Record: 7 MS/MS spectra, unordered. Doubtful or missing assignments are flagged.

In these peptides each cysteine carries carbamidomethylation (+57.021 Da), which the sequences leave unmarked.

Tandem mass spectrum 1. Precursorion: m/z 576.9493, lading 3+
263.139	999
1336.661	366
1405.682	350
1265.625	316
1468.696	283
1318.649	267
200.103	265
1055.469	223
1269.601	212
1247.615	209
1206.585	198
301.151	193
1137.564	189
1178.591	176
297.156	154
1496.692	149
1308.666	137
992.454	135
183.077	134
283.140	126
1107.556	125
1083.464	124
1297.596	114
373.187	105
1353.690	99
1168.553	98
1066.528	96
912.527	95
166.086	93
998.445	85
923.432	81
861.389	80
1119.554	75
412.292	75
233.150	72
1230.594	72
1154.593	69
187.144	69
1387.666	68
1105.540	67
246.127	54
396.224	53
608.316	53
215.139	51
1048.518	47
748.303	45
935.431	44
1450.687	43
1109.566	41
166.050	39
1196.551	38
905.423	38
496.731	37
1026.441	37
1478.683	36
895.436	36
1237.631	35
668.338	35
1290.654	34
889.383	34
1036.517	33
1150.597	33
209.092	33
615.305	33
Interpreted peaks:
| m/z | ion |
|---|---|
| 233.150 | y2 +IT |
| 200.103 | b2 +AQ |
| 301.151 | b3 +T |
| 608.316 | b6 +IGH |
| 1107.556 | b10 |
| 1178.591 | b11 +A |
| 1265.625 | b12 +S |
| 1336.661 | b13 +A |
| 1496.692 | b14 +C |
| 215.139 | y2-H2O |
| 1297.596 | y12-H2O |
| 183.077 | b2-NH3 |
| 283.140 | b3-H2O |
| 396.224 | b4-H2O |
| 1247.615 | b12-H2O |
| 1318.649 | b13-H2O |
| 1478.683 | b14-H2O |
| 1150.597 | a11 |
| 1237.631 | a12 |
| 1308.666 | a13 |
| 1468.696 | a14 |
Sequence: AQTIGHLDRDASACIT
Chance of being right: 99%
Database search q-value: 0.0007; Neutral mass: 1727.826 Da

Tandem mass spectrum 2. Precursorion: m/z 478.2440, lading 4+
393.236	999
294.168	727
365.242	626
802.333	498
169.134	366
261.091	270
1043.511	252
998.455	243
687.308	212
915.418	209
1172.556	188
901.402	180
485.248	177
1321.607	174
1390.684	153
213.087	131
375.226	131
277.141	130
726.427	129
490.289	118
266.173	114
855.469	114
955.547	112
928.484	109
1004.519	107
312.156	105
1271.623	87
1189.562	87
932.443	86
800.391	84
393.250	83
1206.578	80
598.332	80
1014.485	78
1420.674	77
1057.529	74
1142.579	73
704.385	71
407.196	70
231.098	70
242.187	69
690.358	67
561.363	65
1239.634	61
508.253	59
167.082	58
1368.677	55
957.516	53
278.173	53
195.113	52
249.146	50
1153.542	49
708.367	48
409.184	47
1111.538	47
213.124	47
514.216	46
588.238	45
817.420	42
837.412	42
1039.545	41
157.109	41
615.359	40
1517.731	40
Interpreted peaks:
| m/z | ion |
|---|---|
| 407.196 | y3 +KEM |
| 1004.519 | y8 |
| 1206.578 | y10 +SD |
| 1321.607 | y11 +D |
| 1420.674 | y12 +V |
| 1517.731 | y13 +P |
| 294.168 | b2 +RH |
| 393.236 | b3 +V |
| 490.289 | b4 +P |
| 704.385 | b6 +VD |
| 1390.684 | b12 |
| 261.091 | y2-H2O |
| 1189.562 | y10-NH3 |
| 800.391 | y14-NH3++ |
| 277.141 | b2-NH3 |
| 375.226 | b3-H2O |
| 266.173 | a2 |
| 365.242 | a3 |
| 242.187 | internal LK |
| 312.156 | internal PVD |
| 485.248 | internal DNRV |
| 514.216 | internal PVDSD |
Sequence: RHVPVDSDNRVDLKEM
Chance of being right: 99%
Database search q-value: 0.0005; Neutral mass: 1908.947 Da

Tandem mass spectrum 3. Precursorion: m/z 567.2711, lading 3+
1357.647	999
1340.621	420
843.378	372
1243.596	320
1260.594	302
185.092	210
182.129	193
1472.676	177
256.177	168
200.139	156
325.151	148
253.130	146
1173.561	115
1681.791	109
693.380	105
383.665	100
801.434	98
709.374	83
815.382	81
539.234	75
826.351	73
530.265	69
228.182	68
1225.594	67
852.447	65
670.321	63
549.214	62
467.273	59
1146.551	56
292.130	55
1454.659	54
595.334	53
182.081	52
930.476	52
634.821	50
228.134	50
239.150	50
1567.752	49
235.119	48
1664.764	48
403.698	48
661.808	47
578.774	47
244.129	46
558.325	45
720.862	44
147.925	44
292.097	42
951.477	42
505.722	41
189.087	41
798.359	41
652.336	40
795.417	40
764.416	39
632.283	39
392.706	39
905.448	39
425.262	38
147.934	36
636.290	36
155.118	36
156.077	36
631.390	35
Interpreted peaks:
| m/z | ion |
|---|---|
| 801.434 | y7 |
| 930.476 | y8 +E |
| 530.265 | y9++ +E |
| 1173.561 | y10 +N |
| 1260.594 | y11 +S |
| 1357.647 | y12 +P |
| 1472.676 | y13 +D |
| 228.134 | b2 +QV |
| 1567.752 | b14 |
| 392.706 | y7-NH3++ |
| 578.774 | y10-NH3++ |
| 1340.621 | y12-NH3 |
| 670.321 | y12-H2O++ |
| 1454.659 | y13-H2O |
| 325.151 | b3-H2O |
| 200.139 | a2 |
| 185.092 | internal PS |
| 228.182 | internal VR-CO |
| 256.177 | internal VR |
Sequence: QVDPSNEEAREGVRN
Chance of being right: 99%
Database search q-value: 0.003; Neutral mass: 1698.791 Da

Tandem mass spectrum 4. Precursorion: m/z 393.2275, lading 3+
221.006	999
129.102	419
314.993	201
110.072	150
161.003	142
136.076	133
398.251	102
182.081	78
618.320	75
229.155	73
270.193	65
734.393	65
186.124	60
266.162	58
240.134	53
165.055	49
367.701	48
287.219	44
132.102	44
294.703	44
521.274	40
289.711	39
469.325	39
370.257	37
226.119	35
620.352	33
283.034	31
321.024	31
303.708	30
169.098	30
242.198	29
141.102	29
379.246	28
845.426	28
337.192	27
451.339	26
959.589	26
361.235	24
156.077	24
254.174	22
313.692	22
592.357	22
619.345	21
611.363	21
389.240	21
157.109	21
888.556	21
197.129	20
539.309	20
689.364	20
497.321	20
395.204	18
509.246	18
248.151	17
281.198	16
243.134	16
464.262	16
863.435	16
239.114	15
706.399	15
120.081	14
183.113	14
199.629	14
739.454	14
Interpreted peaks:
| m/z | ion |
|---|---|
| 182.081 | y1 +Y |
| 270.193 | b2 +RI |
| 398.251 | b3 +Q |
| 199.629 | b3++ |
| 497.321 | b4 +V |
| 611.363 | b5 +N |
| 739.454 | b6 +K |
| 242.198 | a2 |
| 370.257 | a3 |
| 469.325 | a4 |
| 136.076 | imm. Y |
Sequence: RIQVNKEKY
Chance of being right: 90%
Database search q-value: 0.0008; Neutral mass: 1176.661 Da

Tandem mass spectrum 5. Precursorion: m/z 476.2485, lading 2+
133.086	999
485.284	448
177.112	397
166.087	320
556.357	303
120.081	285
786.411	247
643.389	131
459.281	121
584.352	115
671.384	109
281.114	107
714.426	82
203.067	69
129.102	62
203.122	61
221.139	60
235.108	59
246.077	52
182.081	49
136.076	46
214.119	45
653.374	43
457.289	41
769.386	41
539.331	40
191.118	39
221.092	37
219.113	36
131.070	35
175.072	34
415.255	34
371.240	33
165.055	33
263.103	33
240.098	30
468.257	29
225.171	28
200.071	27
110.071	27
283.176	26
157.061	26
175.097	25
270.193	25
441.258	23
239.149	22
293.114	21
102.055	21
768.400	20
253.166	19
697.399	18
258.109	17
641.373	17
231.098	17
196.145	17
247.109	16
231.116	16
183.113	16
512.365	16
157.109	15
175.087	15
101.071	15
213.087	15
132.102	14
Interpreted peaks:
| m/z | ion |
|---|---|
| 166.087 | y1 +F |
| 281.114 | y2 +D |
| 270.193 | b2 +RL |
| 371.240 | b3 +T |
| 485.284 | b4 +N |
| 584.352 | b5 +V |
| 671.384 | b6 +S |
| 786.411 | b7 +D |
| 263.103 | y2-H2O |
| 253.166 | b2-NH3 |
| 468.257 | b4-NH3 |
| 653.374 | b6-H2O |
| 768.400 | b7-H2O |
| 769.386 | b7-NH3 |
| 457.289 | a4 |
| 556.357 | a5 |
| 643.389 | a6 |
| 120.081 | imm. F |
Sequence: RLTNVSDF
Chance of being right: 99%
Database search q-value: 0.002; Neutral mass: 950.482 Da

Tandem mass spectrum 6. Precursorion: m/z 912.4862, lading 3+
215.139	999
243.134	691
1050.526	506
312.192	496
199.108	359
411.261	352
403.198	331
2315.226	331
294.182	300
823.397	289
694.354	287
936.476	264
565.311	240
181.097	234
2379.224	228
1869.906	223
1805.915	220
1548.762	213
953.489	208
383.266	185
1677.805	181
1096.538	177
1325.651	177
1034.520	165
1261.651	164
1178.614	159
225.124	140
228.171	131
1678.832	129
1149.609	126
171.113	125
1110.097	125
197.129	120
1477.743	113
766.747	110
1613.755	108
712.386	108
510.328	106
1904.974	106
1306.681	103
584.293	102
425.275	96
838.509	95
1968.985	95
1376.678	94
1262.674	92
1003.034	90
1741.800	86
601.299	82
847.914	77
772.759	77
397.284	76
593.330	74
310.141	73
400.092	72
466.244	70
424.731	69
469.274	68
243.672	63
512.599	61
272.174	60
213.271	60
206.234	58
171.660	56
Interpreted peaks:
| m/z | ion |
|---|---|
| 310.141 | y2 +QY |
| 466.244 | y3 +R |
| 565.311 | y4 +V |
| 694.354 | y5 +E |
| 823.397 | y6 +E |
| 936.476 | y7 +I |
| 1050.526 | y8 +N |
| 1178.614 | y9 +K |
| 1325.651 | y10 +M(ox) |
| 1741.800 | y14 |
| 1869.906 | y15 +K |
| 1968.985 | y16 +V |
| 1034.520 | y17++ +V |
| 2379.224 | y20 +PTL |
| 243.134 | b2 +EI |
| 403.198 | y6-H2O++ |
| 1261.651 | y10-CH4SO |
| 1376.678 | y11-CH4SO |
| 1548.762 | y13-CH4SO |
| 1677.805 | y14-CH4SO |
| 1805.915 | y15-CH4SO |
| 1904.974 | y16-CH4SO |
| 2315.226 | y20-CH4SO |
| 225.124 | b2-H2O |
| 215.139 | a2 |
| 171.113 | internal PT-CO |
| 181.097 | internal PT-H2O |
| 199.108 | internal PT |
| 228.171 | internal VK |
| 294.182 | internal LPT-H2O |
| 312.192 | internal LPT |
| 411.261 | internal PTLV |
| 425.275 | internal ILPT |
| 510.328 | internal PTLVV |
Sequence: EILPTLVVKEATDM(ox)KNIEEVRQY via the M+1 peak
Chance of being right: 99%
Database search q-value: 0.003; Neutral mass: 2734.437 Da (M+1 peak)

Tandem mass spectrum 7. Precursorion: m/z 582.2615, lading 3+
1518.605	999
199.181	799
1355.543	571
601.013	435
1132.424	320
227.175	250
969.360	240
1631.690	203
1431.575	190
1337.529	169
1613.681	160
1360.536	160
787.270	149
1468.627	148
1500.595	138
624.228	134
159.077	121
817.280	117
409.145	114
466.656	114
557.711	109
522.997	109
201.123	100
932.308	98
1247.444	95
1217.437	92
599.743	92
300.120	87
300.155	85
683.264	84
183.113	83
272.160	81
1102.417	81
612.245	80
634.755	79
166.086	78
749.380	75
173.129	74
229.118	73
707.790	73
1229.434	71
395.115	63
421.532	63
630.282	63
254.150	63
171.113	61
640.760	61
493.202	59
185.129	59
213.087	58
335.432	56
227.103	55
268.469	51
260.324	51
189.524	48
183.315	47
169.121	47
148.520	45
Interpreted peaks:
| m/z | ion |
|---|---|
| 932.308 | y9 |
| 1132.424 | y11 +SL |
| 1247.444 | y12 +D |
| 1360.536 | y13 +L |
| 1431.575 | y14 +A |
| 1518.605 | y15 +S |
| 1631.690 | y16 +L |
| 227.175 | b2 +IL |
| 1229.434 | y12-H2O |
| 1500.595 | y15-H2O |
| 1613.681 | y16-H2O |
| 199.181 | a2 |
| 159.077 | internal SA |
| 173.129 | internal LS-CO |
| 183.113 | internal LS-H2O |
| 185.129 | internal AL |
| 201.123 | internal LS |
| 229.118 | internal LD |
| 254.150 | internal LSA-H2O |
| 272.160 | internal LSA |
| 300.155 | internal ALD |
Sequence: ILSALDSLDANSPNGGY with a calcium ion in place of two protons (+37.947 Da); the site is not settled
Chance of being right: 40%
Neutral mass: 1743.763 Da

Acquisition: The sample was obtained from Caenorhabditis elegans. Digested with chymotrypsin.